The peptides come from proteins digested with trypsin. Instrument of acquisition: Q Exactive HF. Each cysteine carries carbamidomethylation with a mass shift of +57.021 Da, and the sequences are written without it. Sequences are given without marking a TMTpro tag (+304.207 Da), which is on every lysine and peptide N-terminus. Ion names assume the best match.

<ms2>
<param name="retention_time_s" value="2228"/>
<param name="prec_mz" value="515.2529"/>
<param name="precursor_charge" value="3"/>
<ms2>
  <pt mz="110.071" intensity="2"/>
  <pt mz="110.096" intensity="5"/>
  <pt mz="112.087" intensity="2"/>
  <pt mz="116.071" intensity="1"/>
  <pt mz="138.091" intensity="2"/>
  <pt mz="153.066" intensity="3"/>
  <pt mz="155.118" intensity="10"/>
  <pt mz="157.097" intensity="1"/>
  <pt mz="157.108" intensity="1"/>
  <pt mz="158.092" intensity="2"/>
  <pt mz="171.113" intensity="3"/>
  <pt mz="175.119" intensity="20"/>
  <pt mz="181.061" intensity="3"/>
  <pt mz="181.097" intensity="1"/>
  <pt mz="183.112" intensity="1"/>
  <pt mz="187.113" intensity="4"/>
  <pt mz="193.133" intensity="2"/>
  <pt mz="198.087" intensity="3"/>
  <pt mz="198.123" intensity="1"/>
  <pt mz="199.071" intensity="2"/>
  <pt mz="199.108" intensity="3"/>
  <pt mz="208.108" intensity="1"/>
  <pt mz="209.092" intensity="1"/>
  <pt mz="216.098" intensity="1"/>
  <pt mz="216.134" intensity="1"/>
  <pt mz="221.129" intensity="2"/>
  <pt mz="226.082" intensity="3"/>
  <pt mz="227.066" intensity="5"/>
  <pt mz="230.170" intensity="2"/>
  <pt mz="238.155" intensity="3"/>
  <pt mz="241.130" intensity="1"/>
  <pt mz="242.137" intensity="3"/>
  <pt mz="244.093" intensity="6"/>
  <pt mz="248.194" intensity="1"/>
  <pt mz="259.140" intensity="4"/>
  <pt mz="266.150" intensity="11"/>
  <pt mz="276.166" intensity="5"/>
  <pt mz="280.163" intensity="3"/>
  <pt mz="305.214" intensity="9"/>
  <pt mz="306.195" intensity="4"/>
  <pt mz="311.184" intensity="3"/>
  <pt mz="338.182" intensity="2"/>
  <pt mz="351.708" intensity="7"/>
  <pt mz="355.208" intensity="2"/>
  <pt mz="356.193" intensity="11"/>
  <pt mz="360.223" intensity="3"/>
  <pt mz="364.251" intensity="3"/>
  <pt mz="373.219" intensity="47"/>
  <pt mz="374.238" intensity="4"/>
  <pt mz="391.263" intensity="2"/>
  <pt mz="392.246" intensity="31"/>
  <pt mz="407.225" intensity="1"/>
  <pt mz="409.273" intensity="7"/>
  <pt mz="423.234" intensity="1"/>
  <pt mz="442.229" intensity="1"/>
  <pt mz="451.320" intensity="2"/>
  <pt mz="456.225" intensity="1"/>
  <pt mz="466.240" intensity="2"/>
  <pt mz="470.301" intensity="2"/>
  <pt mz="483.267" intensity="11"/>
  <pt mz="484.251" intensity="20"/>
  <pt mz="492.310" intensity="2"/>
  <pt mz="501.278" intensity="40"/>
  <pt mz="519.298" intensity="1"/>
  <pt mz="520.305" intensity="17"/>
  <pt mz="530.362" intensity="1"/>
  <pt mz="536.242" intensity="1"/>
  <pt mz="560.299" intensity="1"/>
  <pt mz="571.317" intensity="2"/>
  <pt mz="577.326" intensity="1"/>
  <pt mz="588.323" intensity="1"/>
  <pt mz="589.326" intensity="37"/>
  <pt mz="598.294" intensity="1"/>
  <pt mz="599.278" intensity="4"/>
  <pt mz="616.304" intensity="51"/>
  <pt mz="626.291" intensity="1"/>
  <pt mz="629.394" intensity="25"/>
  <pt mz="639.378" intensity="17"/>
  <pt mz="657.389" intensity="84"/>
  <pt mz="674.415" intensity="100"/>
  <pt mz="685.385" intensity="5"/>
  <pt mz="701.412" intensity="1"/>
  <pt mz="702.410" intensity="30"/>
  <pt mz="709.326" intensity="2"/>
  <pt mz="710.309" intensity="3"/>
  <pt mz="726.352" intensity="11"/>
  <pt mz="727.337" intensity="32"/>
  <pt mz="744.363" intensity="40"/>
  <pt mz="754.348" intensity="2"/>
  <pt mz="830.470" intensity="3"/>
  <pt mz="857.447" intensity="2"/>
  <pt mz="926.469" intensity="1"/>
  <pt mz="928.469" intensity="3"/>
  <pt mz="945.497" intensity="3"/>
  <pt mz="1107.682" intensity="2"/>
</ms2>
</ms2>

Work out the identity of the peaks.
y1 175.119 | y2 276.166 | y3 373.219 | y3++ 187.113 | y4 501.278 | y5 616.304 | y6 744.363 | y7 857.447 | b1 392.246 | b2 520.305 | y1-H2O 157.108 | y1-NH3 158.092 | y2-NH3 259.140 | y3-H2O 355.208 | y3-NH3 356.193 | y4-H2O 483.267 | y4-NH3 484.251 | y4-H2O++ 242.137 | y5-H2O 598.294 | y5-NH3 599.278 | y6-H2O 726.352 | y6-NH3 727.337 | y8-H3PO4 926.469 | b3-H3PO4 589.326 | b4-H3PO4 702.410 | b5-H3PO4 830.470 | b6-H3PO4 945.497 | a1 364.251 | a2 492.310 | int. PT-CO 171.113 | int. PT-H2O 181.097 | int. PT 199.108 | int. QD-CO 216.098 | int. QD 244.093 | Imm-R-NH3 112.087 | tag ion 305.214

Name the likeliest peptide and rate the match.
SQS[+79.9663]LQDQPTR [confident]

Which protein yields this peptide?
Misshapen-like kinase 1 (Mink1, F1LP90), residues 600 to 609.

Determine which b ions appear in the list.
b1 and b2.

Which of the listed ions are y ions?
y1, y2, y3, y4, y5, y6 and y7.

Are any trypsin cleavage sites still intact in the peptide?
Count: 0.